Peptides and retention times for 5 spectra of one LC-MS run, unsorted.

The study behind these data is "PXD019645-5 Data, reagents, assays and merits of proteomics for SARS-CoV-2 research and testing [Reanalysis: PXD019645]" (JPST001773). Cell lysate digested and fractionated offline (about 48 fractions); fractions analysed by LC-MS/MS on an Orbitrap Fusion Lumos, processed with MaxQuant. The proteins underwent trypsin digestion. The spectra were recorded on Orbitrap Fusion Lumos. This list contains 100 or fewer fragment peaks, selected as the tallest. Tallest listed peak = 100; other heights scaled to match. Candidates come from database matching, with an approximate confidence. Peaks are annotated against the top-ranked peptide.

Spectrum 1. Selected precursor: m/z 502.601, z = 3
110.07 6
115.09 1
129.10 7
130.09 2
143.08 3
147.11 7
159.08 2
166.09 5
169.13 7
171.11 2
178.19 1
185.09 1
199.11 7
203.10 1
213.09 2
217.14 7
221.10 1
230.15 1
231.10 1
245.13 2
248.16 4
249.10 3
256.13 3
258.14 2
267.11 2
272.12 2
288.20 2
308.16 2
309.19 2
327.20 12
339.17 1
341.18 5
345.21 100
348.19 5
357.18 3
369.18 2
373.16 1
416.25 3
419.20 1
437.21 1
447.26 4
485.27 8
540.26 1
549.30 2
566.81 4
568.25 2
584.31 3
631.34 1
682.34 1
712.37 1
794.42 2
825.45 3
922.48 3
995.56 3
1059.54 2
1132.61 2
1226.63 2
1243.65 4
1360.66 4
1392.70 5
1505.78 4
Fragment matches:
m/z 147.11: y1
m/z 348.19: y3
m/z 447.26: y4
m/z 584.31: y5
m/z 712.37: y6
m/z 825.45: y7
m/z 995.56: y9
m/z 1132.61: y10
m/z 566.81: y10++
m/z 631.34: y11++
m/z 1392.70: y12
m/z 245.13: b2
m/z 568.25: b5
m/z 794.42: b7
m/z 922.48: b8
m/z 1059.54: b9
m/z 129.10: y1-H2O
m/z 130.09: y1-NH3
m/z 166.09: y3-NH3++
m/z 1243.65: y11-H2O
m/z 217.14: a2
m/z 540.26: a5
m/z 1505.78: p
m/z 110.07: imm(H)
Top hit: LMEHGIIQHVSNK
Estimated probability: 99%
Elution time: 5.3 minutes

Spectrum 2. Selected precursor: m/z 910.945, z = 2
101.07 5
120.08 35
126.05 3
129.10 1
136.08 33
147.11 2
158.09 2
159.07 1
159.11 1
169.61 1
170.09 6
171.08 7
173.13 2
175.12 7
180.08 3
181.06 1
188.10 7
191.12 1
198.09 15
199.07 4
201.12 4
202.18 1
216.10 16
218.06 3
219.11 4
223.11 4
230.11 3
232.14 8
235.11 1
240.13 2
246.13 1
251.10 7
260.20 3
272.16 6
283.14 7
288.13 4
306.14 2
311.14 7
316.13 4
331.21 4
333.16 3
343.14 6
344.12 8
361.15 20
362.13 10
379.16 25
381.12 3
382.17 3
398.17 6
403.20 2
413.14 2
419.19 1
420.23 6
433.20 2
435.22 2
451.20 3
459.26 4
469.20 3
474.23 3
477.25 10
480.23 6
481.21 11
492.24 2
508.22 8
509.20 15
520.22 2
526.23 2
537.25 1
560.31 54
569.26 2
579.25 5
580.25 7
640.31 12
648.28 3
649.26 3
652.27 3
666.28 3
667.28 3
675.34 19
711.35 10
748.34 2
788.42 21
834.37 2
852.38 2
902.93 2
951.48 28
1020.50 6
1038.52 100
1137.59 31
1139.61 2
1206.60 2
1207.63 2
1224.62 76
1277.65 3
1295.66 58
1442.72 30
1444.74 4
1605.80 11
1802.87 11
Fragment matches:
m/z 175.12: y1
m/z 232.14: y2
m/z 331.21: y3
m/z 459.26: y4
m/z 560.31: y5
m/z 675.34: y6
m/z 788.42: y7
m/z 951.48: y8
m/z 1038.52: y9
m/z 1137.59: y10
m/z 1224.62: y11
m/z 1295.66: y12
m/z 1442.72: y13
m/z 1605.80: y14
m/z 216.10: b2
m/z 379.16: b3
m/z 526.23: b4
m/z 158.09: y1-NH3
m/z 1020.50: y9-H2O
m/z 1206.60: y11-H2O
m/z 1277.65: y12-H2O
m/z 198.09: b2-H2O
m/z 199.07: b2-NH3
m/z 361.15: b3-H2O
m/z 362.13: b3-NH3
m/z 508.22: b4-H2O
m/z 509.20: b4-NH3
m/z 579.25: b5-H2O
m/z 580.25: b5-NH3
m/z 666.28: b6-H2O
m/z 667.28: b6-NH3
m/z 852.38: b8-H2O
m/z 101.07: a1
m/z 188.10: a2
m/z 159.07: internal-AS
m/z 191.12: internal-FA-CO
m/z 219.11: internal-FA
m/z 223.11: internal-SY-CO
m/z 230.11: internal-TQ
m/z 251.10: internal-SY
m/z 283.14: internal-YF-CO
m/z 288.13: internal-FAS-H2O
m/z 306.14: internal-FAS
m/z 311.14: internal-YF
m/z 382.17: internal-YFA
m/z 398.17: internal-SYF
m/z 469.20: internal-SYFA
m/z 120.08: imm(F)
m/z 136.08: imm(Y)
Top hit: QSYFASVSYLDTQVGR
Estimated probability: 99%
Elution time: 12.6 minutes

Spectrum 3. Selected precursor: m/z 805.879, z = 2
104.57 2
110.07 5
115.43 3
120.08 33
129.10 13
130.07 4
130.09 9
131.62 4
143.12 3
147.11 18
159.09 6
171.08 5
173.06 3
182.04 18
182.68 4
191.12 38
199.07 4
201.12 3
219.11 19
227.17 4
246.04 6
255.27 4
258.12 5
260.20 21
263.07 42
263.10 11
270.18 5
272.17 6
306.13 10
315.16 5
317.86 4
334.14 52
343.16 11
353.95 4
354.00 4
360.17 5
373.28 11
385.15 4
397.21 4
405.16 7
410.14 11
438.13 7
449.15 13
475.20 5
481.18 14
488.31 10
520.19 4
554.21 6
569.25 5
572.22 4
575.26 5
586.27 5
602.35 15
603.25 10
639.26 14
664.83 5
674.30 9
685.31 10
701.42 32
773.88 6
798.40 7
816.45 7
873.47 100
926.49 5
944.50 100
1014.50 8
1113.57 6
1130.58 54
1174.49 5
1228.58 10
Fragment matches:
m/z 147.11: y1
m/z 260.20: y2
m/z 373.28: y3
m/z 488.31: y4
m/z 602.35: y5
m/z 701.42: y6
m/z 816.45: y7
m/z 873.47: y8
m/z 944.50: y9
m/z 1130.58: y10
m/z 219.11: b2
m/z 334.14: b3
m/z 481.18: b4
m/z 129.10: y1-H2O
m/z 130.09: y1-NH3
m/z 926.49: y9-H2O
m/z 1113.57: y10-NH3
m/z 603.25: b5-CH4SO
m/z 191.12: a2
m/z 773.88: p-CH4SO++
m/z 173.06: internal-GD
m/z 227.17: internal-LL
m/z 258.12: internal-WA
m/z 263.07: internal-DM(ox)
m/z 263.10: internal-FD
m/z 343.16: internal-NDL
m/z 405.16: internal-M(ox)WA
m/z 410.14: internal-FDM(ox)
m/z 449.15: internal-DM(ox)W
m/z 120.08: imm(F)
m/z 159.09: imm(W)
Top hit: AFDM(ox)WAGDVNDLLK
Estimated probability: 99%
Elution time: 14.8 minutes

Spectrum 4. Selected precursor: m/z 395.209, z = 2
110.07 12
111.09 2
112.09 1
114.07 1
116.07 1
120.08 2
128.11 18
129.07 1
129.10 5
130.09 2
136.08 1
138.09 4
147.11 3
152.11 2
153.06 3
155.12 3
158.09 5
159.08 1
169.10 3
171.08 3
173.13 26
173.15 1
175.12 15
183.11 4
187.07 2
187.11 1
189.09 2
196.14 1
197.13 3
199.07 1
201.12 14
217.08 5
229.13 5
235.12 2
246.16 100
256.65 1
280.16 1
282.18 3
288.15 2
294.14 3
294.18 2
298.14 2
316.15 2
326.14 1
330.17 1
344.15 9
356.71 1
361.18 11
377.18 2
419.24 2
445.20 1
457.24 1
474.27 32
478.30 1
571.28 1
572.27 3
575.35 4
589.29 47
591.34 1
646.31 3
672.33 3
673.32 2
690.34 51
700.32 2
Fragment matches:
m/z 175.12: y1
m/z 246.16: y2
m/z 361.18: y3
m/z 474.27: y4
m/z 589.29: y5
m/z 690.34: y6
m/z 201.12: b2
m/z 316.15: b3
m/z 158.09: y1-NH3
m/z 229.13: y2-NH3
m/z 457.24: y4-NH3
m/z 571.28: y5-H2O
m/z 572.27: y5-NH3
m/z 672.33: y6-H2O
m/z 673.32: y6-NH3
m/z 183.11: b2-H2O
m/z 298.14: b3-H2O
m/z 173.13: a2
m/z 159.08: internal-DA-CO
m/z 187.07: internal-DA
m/z 189.09: internal-TD-CO
m/z 199.07: internal-TD-H2O
m/z 217.08: internal-TD
m/z 445.20: internal-TDLD
m/z 112.09: imm(R-NH3)
Top hit: VTDLDAR
Estimated probability: 99%
Elution time: 4.0 minutes

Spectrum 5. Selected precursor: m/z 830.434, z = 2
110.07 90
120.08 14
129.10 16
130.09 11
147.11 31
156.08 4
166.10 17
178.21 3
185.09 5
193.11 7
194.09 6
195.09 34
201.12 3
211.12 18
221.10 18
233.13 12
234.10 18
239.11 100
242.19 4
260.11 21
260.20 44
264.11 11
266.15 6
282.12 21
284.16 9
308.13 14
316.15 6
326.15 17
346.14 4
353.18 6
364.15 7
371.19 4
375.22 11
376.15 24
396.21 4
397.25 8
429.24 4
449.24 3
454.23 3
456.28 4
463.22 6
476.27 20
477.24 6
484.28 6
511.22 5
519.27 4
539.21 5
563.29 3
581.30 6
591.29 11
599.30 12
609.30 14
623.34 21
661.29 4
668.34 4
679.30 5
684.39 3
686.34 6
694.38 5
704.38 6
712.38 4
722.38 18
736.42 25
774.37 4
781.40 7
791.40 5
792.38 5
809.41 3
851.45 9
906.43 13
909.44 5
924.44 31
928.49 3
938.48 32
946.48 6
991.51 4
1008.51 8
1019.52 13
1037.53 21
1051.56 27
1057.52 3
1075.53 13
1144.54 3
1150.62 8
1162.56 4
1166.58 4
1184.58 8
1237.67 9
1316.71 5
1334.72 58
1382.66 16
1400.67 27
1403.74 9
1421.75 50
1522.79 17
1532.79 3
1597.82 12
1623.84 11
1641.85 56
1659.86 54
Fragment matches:
m/z 147.11: y1
m/z 260.20: y2
m/z 375.22: y3
m/z 476.27: y4
m/z 623.34: y5
m/z 736.42: y6
m/z 851.45: y7
m/z 938.48: y8
m/z 1051.56: y9
m/z 1150.62: y10
m/z 1237.67: y11
m/z 1334.72: y12
m/z 1421.75: y13
m/z 1522.79: y14
m/z 239.11: b2
m/z 326.15: b3
m/z 609.30: b6
m/z 722.38: b7
m/z 809.41: b8
m/z 924.44: b9
m/z 1037.53: b10
m/z 519.27: b10++
m/z 1184.58: b11
m/z 1400.67: b13
m/z 129.10: y1-H2O
m/z 130.09: y1-NH3
m/z 242.19: y2-H2O
m/z 1316.71: y12-H2O
m/z 1403.74: y13-H2O
m/z 221.10: b2-H2O
m/z 308.13: b3-H2O
m/z 591.29: b6-H2O
m/z 704.38: b7-H2O
m/z 791.40: b8-H2O
m/z 396.21: b8-H2O++
m/z 906.43: b9-H2O
m/z 1019.52: b10-H2O
m/z 1166.58: b11-H2O
m/z 1382.66: b13-H2O
m/z 211.12: a2
m/z 1659.86: p
m/z 185.09: internal-SP
m/z 201.12: internal-IS
m/z 266.15: internal-PSV-H2O
m/z 284.16: internal-PSV
m/z 316.15: internal-ISD
m/z 346.14: internal-FTD-H2O
m/z 364.15: internal-FTD
m/z 371.19: internal-SPSV
m/z 397.25: internal-PSVI
m/z 429.24: internal-ISDL
m/z 463.22: internal-SDLF
m/z 477.24: internal-DLFT
m/z 484.28: internal-PSVIS
m/z 599.30: internal-PSVISD
m/z 110.07: imm(H)
m/z 120.08: imm(F)
Top hit: HTSPSVISDLFTDIK
Estimated probability: 99%
Elution time: 13.1 minutes